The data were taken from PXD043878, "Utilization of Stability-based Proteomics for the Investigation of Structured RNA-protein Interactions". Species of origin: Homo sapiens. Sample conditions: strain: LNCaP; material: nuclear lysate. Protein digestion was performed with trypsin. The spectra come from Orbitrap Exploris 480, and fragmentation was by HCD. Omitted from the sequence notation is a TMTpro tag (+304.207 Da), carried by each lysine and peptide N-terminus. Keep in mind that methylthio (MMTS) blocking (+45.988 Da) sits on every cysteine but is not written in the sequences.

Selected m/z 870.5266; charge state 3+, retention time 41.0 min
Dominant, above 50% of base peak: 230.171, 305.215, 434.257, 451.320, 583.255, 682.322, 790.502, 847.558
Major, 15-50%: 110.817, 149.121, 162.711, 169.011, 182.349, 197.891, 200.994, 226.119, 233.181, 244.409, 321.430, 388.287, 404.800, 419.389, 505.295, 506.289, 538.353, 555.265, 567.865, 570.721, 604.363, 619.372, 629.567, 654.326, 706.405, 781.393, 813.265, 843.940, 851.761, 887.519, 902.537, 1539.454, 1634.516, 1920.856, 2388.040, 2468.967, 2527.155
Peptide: NSLSPVQATQKPLVSK
Estimated confidence: secure
Other candidates: none in contention
Modified residues: only the fixed ones
Calculated mass: 2608.5734 Da
Bond coverage: 7 of 15
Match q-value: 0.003
Species: Homo sapiens
Order taken from the database: N1-S2, P5-Q7, A8-K11, P12-V14
Assignments:
m/z 305.215: cleaved tag
m/z 451.320: y1
m/z 506.289: b2
m/z 538.353: y2
m/z 619.372: b3
m/z 706.405: b4
m/z 790.502: y9(2+)
m/z 847.558: y5